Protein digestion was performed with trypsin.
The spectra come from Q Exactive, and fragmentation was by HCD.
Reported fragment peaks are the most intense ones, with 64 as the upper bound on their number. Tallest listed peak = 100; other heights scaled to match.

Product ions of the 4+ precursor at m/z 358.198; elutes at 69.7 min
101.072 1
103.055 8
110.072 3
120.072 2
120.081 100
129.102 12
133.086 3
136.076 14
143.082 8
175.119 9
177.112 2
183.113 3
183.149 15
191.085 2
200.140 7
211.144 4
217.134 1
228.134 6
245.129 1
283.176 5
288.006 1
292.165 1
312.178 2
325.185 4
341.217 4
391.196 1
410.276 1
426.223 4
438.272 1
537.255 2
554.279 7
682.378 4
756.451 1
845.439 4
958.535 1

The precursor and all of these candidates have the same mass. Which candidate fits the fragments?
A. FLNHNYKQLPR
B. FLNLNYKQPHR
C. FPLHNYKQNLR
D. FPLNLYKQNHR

D - FPLNLYKQNHR.

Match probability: 99%
Fragment ions: y1 175.119 | y2 312.178 | y3 426.223 | y4 554.279 | y5 682.378 | y6 845.439 | b2 245.129 | y4-17 537.255 | a2 217.134 | int. PL-28 183.149 | int. LN-28 200.140 | int. PL 211.144 | int. LN 228.134 | int. YK 292.165 | int. PLN 325.185 | int. LNL 341.217 | int. NLY 391.196 | int. PLNL 438.272 | immonium Q 101.072 | immonium H 110.072 | immonium F 120.081 | immonium Y 136.076